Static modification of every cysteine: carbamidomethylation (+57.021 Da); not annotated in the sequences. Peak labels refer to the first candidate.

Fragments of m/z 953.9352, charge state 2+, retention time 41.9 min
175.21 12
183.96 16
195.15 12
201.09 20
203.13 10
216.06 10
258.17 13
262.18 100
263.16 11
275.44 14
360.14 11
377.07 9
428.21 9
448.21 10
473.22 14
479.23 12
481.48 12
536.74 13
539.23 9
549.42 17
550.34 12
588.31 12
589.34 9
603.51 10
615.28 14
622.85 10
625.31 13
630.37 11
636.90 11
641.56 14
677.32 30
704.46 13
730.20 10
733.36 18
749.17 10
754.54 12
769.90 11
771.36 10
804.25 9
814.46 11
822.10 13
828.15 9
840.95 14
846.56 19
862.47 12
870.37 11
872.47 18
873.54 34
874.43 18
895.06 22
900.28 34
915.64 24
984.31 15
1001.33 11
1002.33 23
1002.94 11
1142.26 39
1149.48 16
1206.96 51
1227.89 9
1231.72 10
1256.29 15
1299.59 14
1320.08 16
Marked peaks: 175.21 [y1], 262.18 [y2], 377.07 [y3], 448.21 [y4], 549.42 [y5], 677.32 [y6], 873.54 [y8], 1002.33 [y9], 1149.48 [y10], 1206.96 [y11], 201.09 [b2], 428.21 [b4], 588.31 [b5], 360.14 [y3-NH3], 874.43 [y8 isotope]
Peptide: AELNCLGM[Oxidation]EPVQTAN[Deamidated]SR
Posterior probability: 0.98
Mods: oxidation on M8 and deamidation on N15; Intensity explained: 36%; Backbone bonds with an ion: 13 of 16; Protein: Chromodomain-helicase-DNA-binding protein 8 (CHD8, Q9HCK8); Position in protein: 2374-2390; Species: Homo sapiens

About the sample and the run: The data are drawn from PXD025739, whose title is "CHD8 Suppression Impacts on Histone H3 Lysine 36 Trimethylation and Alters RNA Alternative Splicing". Origin (species): Homo sapiens. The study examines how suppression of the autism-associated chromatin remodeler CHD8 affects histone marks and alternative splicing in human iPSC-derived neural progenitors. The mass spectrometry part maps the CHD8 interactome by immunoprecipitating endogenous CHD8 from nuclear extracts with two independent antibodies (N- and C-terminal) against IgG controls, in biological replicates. Experimental condition: strain: iPSC-derived neural progenitor line GM8330-8; material: nuclear fraction; treatment: CHD8 immunoprecipitation (antibody NB100-60418, C-terminal); extract: co-immunoprecipitate, in-gel trypsin digest. The sample was digested using trypsin. The measurements used Orbitrap Fusion as the mass spectrometer and HCD for fragmentation. Low-resolution MS/MS; allow 0.5 m/z on fragment masses.